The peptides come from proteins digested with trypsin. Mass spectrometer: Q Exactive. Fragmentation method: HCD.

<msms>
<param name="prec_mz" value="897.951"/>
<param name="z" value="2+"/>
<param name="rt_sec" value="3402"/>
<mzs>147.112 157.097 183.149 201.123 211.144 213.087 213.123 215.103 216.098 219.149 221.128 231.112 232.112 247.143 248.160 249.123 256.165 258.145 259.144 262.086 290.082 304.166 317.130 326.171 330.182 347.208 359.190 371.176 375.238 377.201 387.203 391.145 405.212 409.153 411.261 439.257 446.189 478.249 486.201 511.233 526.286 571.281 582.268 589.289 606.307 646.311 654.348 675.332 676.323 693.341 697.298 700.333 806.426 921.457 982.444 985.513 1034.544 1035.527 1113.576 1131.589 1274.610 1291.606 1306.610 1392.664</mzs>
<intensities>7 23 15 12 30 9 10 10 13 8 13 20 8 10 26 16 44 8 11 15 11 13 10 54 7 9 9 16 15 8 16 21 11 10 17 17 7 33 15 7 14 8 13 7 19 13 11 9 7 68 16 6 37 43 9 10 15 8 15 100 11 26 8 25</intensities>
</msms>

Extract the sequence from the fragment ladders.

The precursor sits at m/z 897.951 with charge 2+, so the neutral mass is 1793.887 Da.

y series read C-terminus first; origin at water plus a proton (19.018):
y1 147.112: +128.094 = K
y2 248.160: +101.048 = T
y3 377.201: +129.041 = E
y4 478.249: +101.048 = T
y5 606.307: +128.058 = Q
y6 693.341: +87.034 = S
y7 806.426: +113.085 = L/I
y8 921.457: +115.031 = D
y9 1034.544: +113.087 = L/I
y10 1131.589: +97.045 = P
y11 1291.606: +160.017 = C(+57.02)
y12 1392.664: +101.058 = T
MH+ - last y ion: 402.23 = a gap that this step does not resolve

b series from the N-terminal end, starting value H+ (1.007):
b? 157.097: +156.090 = a gap that fits R, or G + V (order open)
b? 256.165: +99.068 = V

Between the cleavages of b 256.165 and y 1392.664, by the precursor mass: 147.07 = F

Partial sequence: [gap 156.090]VFTC(+57.02)PLDLSQTETK. Mass does not tell L from I, so L stands for either.

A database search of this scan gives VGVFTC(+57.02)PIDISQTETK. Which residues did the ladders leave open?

The gap of 156.090 is VG, calculated 156.090.
Calculated mass 1793.887 Da; observed 1793.887 Da.

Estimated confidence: 0.99
Ions assigned: 147.112 y1+, 157.097 b2+, 183.149 int. PI-CO, 201.123 int. IS, 211.144 int. PI, 216.098 int. SQ, 219.149 int. VF-CO, 221.128 int. FT-CO, 231.112 int. FT-H2O, 247.143 int. VF, 248.160 y2+, 249.123 int. FT, 256.165 b3+, 262.086 int. TC(+57.02), 304.166 int. GVF, 326.171 int. PID, 359.190 y3-H2O+, 371.176 int. C(+57.02)PI, 377.201 y3+, 391.145 int. FTC(+57.02)-H2O, 405.212 int. GVFT, 409.153 int. FTC(+57.02), 439.257 int. PIDI, 446.189 int. SQTE, 478.249 y4+, 486.201 int. C(+57.02)PID, 526.286 int. PIDIS, 589.289 y5-NH3+, 606.307 y5+, 646.311 y11++, 654.348 int. PIDISQ, 675.332 y6-H2O+, 693.341 y6+, 806.426 y7+, 921.457 y8+, 1034.544 y9+, 1113.576 y10-H2O+, 1131.589 y10+, 1291.606 y11+, 1392.664 y12+
Another precursor seems to contribute: VGIC(+57.02)EQQWVDAGFC(+57.02)K (2+, m/z 898.91): 511.233 y4+, 582.268 y5+, 697.298 y6+, 982.444 y8+